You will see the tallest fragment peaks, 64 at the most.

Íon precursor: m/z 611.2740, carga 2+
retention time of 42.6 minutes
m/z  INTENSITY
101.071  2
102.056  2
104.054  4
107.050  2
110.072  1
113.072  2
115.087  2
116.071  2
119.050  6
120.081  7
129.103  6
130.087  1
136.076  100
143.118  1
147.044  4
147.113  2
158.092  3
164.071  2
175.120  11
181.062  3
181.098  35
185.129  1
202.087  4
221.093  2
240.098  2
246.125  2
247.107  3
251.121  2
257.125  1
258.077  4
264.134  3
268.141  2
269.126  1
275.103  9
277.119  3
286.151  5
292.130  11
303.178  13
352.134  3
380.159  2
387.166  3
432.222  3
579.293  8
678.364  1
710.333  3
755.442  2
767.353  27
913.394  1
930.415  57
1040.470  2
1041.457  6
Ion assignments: 101.071 (imm. Q) | 102.056 (imm. E) | 104.054 (imm. M) | 120.081 (imm. F) | 136.076 (imm. Y) | 158.092 (y1-NH3) | 175.120 (y1) | 221.093 (internal YG) | 264.134 (a2) | 275.103 (b2-NH3) | 277.119 (internal FE) | 286.151 (y2-NH3) | 292.130 (b2) | 303.178 (y2) | 352.134 (internal YGM) | 432.222 (y3) | 579.293 (y4) | 710.333 (y5) | 767.353 (y6) | 913.394 (y7-NH3) | 930.415 (y7) | 1040.470 (y8-H2O) | 1041.457 (y8-NH3)
Suggested sequence: YQYGMFEQR
Est. probability: 0.99
Other contenders: n/a
Molecular formula: C55H76N14O16S
Cleavages seen: 7 of 8
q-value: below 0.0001
Stretches of unproven order: Y1-Q2

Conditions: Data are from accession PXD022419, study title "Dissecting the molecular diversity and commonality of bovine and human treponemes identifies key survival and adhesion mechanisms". Proteolysis was carried out with trypsin. Instrument | Q Exactive.